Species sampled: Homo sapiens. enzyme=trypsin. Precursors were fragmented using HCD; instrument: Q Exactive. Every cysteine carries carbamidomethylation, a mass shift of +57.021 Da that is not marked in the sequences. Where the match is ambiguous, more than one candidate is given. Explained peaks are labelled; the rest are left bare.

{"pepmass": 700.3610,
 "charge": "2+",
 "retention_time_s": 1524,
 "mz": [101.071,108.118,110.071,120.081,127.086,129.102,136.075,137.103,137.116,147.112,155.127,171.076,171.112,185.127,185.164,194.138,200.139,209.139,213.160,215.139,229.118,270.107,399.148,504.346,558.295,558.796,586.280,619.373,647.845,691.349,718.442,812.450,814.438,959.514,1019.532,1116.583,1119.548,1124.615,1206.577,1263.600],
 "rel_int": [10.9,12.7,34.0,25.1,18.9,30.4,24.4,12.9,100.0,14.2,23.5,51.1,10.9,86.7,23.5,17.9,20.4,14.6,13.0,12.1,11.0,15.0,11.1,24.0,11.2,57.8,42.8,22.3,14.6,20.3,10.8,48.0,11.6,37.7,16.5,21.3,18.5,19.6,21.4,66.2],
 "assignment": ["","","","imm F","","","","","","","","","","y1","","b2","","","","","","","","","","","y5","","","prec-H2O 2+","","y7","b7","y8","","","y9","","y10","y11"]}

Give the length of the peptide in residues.
Peptide length = 12 residues.

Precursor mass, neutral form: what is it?
1398.707 Da, i.e. (m/z − 1.00728) × 2.

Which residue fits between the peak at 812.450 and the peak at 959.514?
Gap: 147.064 | Match: phenylalanine (F) | Residue mass: 147.068

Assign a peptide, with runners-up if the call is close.
K[Label:13C(6)15N(2)]GSCFLINTADR[Label:13C(6)15N(4)], probability 0.99

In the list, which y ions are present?
y1, y5, y7, y8, y9, y10 and y11.